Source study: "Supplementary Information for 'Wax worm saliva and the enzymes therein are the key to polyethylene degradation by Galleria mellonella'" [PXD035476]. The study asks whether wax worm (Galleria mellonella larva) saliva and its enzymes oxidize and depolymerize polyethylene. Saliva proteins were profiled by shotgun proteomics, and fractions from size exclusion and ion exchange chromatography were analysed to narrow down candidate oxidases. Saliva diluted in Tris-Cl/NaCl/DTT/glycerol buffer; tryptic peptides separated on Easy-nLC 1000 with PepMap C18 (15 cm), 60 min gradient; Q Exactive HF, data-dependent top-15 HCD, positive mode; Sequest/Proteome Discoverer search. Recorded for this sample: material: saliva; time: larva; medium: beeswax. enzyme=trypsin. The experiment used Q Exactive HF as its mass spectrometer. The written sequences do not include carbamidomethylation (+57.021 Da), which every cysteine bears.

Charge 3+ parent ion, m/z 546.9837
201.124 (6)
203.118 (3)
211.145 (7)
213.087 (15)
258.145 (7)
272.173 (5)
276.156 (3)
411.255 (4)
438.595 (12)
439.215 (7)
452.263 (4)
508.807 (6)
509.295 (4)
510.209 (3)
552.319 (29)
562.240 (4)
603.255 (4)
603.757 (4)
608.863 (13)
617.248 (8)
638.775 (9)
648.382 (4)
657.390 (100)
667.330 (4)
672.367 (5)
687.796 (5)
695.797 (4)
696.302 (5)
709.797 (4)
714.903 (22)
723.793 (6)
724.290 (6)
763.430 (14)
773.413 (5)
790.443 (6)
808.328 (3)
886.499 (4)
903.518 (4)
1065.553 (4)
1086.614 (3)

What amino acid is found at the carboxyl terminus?
Arginine, written R.

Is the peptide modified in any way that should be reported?
No, none.

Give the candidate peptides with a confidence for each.
1) IPDPLSLIQAYRPR	very high

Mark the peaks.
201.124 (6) [int. LS]
203.118 (3) [unassigned]
211.145 (7) [b2]
213.087 (15) [int. PD]
258.145 (7) [unassigned]
272.173 (5) [y2]
276.156 (3) [unassigned]
411.255 (4) [unassigned]
438.595 (12) [y11(3+)]
439.215 (7) [unassigned]
452.263 (4) [y7(2+)]
508.807 (6) [y8(2+)]
509.295 (4) [unassigned]
510.209 (3) [unassigned]
552.319 (29) [y9(2+)]
562.240 (4) [unassigned]
603.255 (4) [unassigned]
603.757 (4) [unassigned]
608.863 (13) [y10(2+)]
617.248 (8) [unassigned]
638.775 (9) [unassigned]
648.382 (4) [y11-18(2+)]
657.390 (100) [y11(2+)]
667.330 (4) [unassigned]
672.367 (5) [unassigned]
687.796 (5) [unassigned]
695.797 (4) [unassigned]
696.302 (5) [unassigned]
709.797 (4) [unassigned]
714.903 (22) [y12(2+)]
723.793 (6) [unassigned]
724.290 (6) [unassigned]
763.430 (14) [y13(2+)]
773.413 (5) [y6-17]
790.443 (6) [unassigned]
808.328 (3) [unassigned]
886.499 (4) [y7-17]
903.518 (4) [y7]
1065.553 (4) [unassigned]
1086.614 (3) [y9-17]